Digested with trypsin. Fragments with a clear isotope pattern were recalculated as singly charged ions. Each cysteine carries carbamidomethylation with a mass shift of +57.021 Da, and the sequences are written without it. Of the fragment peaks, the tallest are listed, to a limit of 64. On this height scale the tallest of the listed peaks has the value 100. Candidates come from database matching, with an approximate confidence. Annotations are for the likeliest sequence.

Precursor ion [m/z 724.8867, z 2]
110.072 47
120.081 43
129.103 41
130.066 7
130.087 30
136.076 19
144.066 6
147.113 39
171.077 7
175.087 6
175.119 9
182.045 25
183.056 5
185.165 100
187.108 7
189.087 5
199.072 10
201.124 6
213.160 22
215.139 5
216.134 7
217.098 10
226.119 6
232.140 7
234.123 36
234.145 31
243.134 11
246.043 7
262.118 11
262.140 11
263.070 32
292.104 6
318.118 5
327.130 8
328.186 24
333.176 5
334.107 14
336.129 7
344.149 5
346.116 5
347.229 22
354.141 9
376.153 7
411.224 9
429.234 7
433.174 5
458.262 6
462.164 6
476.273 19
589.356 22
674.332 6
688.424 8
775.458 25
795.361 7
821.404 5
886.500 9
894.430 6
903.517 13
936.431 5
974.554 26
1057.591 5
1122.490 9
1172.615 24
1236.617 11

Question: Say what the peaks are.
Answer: 147.113: y1 | 234.145: y2 | 347.229: y3 | 476.273: y4 | 589.356: y5 | 688.424: y6 | 775.458: y7 | 903.517: y8 | 974.554: y9 | 1236.617: y11 | 213.160: b2 | 328.186: b3 | 129.103: y1-H2O | 130.087: y1-NH3 | 216.134: y2-H2O | 458.262: y4-H2O | 1057.591: y10-CH4SO | 1172.615: y11-CH4SO | 411.224: b4-CH4SO | 185.165: a2 | 187.108: int SV | 201.124: int LS | 215.139: int LE-CO | 243.134: int LE | 263.070: int DM[Oxidation] | 334.107: int DM[Oxidation]A | 376.153: int IDM[Oxidation] | 429.234: int SVLE | 462.164: int DM[Oxidation]AQ

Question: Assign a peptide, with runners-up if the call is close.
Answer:
  VIDM[Oxidation]AQSVLELSK (0.99)

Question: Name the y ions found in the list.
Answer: y1, y2, y3, y4, y5, y6, y7, y8, y9 and y11.

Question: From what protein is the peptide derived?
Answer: SFRICE_005843 (SFRICE_005843, A0A2H1W1N7, Spodoptera frugiperda), residues 712 to 724; number of other genes with the same peptide: 1.

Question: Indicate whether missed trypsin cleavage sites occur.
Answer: None.

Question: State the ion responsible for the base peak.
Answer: m/z 185.165: a2, the first 2 residues (VI), charge 1+, minus CO.